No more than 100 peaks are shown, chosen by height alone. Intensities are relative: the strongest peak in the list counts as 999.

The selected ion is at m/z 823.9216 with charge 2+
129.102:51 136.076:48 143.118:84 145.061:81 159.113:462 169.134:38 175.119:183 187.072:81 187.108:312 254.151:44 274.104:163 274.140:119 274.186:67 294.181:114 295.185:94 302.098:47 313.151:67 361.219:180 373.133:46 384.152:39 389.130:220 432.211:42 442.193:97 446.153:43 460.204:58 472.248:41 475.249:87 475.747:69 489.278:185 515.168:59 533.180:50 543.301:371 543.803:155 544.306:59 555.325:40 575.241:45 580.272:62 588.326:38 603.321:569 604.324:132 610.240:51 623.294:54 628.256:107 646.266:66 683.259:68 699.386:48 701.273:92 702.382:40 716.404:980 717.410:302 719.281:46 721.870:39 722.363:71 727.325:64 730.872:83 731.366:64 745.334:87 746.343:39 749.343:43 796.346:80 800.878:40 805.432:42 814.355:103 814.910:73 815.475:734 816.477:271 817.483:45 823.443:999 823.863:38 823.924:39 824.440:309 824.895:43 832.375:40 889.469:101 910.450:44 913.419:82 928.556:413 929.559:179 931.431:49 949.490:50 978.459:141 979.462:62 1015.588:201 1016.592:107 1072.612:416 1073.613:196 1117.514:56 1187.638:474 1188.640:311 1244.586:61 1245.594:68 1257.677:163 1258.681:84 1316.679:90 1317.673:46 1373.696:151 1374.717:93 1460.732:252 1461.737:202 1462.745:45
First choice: SVSGEDGSLVLNQSVR, 99%
Formula: C67H115N21O27
Error: +0.9 ppm
Share of listed intensity explained: 66%
Backbone bonds with an ion: 14 of 15
Identified fragments: 175.119 = y1, 274.186 = y2, 361.219 = y3, 489.278 = y4, 603.321 = y5, 716.404 = y6, 815.475 = y7, 928.556 = y8, 1015.588 = y9, 1072.612 = y10, 1187.638 = y11, 1316.679 = y12, 1373.696 = y13, 1460.732 = y14, 730.872 = y14^2, 187.108 = b2, 274.140 = b3, 460.204 = b5, 719.281 = b8, 832.375 = b9, 931.431 = b10, 472.248 = y4-NH3, 699.386 = y6-NH3, 721.870 = y14-H2O^2, 722.363 = y14-NH3^2, 313.151 = b4-H2O, 442.193 = b5-H2O, 701.273 = b8-H2O, 814.355 = b9-H2O, 913.419 = b10-H2O, 159.113 = a2, 432.211 = a5, 814.910 = parent-H2O^2, 823.924 = parent^2, 145.061 = int. SG, 187.072 = int. GE, 274.104 = int. SGE, 302.098 = int. GED, 389.130 = int. SGED, 604.324 = y5 M+1, 717.410 = y6 M+1, 816.477 = y7 M+1, 817.483 = y7 M+2, 929.559 = y8 M+1, 1016.592 = y9 M+1, 1073.613 = y10 M+1, 1188.640 = y11 M+1, 1317.673 = y12 M+1, 1461.737 = y14 M+1, 1462.745 = y14 M+2

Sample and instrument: Conditions of this sample: organism: Synechococcus; treatment: uninfected. The peptides result from digestion with trypsin. Peptides were fragmented with HCD and the spectra were recorded on Q Exactive.